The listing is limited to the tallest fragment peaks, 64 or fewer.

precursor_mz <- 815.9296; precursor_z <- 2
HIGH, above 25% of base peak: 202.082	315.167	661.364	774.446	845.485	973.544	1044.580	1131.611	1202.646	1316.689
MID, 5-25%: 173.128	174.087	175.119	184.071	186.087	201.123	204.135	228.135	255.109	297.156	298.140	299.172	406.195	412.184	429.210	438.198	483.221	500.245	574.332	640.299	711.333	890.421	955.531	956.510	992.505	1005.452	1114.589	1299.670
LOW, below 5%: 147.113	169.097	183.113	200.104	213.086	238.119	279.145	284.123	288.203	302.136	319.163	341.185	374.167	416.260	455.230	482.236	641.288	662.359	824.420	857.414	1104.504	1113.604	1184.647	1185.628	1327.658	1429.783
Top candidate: NSLNASAQAISGTGALR (99%)
Modified residues: none
Formula: C66H115N23O25
Calculated monoisotopic mass: 1629.8434 Da
Precursor mass error: +0.7 ppm
Matched intensity: 83%
Backbone bonds with an ion: 13 of 16
Neutral mass: 1629.845 Da
Labelled peaks: int. SL-CO = 173.128, a2 = 174.087, y1 = 175.119, int. SL-H2O = 183.113, b2-H2O = 184.071, int. NA = 186.087, int. AQ = 200.104, int. SL = 201.123, b2 = 202.082, int. LN = 228.135, y2 = 288.203, b3-H2O = 297.156, b3-NH3 = 298.140, int. LNA = 299.172, b3 = 315.167, b4-NH3 = 412.184, y4 = 416.260, b4 = 429.210, b5-H2O = 482.236, b5-NH3 = 483.221, b5 = 500.245, y6 = 574.332, b7-NH3 = 641.288, y7 = 661.364, y8 = 774.446, y9 = 845.485, b9 = 857.414, y10-H2O = 955.531, y10-NH3 = 956.510, y10 = 973.544, y11 = 1044.580, y12-H2O = 1113.604, y12-NH3 = 1114.589, y12 = 1131.611, y13-H2O = 1184.647, y13-NH3 = 1185.628, y13 = 1202.646, y14-NH3 = 1299.670, y14 = 1316.689, y15 = 1429.783

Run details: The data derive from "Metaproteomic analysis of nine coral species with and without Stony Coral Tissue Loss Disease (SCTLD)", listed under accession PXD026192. Recorded for this sample: organism: Pseudodiploria clivosa; material: coral nubbin (tissue with skeleton). The protease used was trypsin. Source instrument: Orbitrap Fusion Lumos.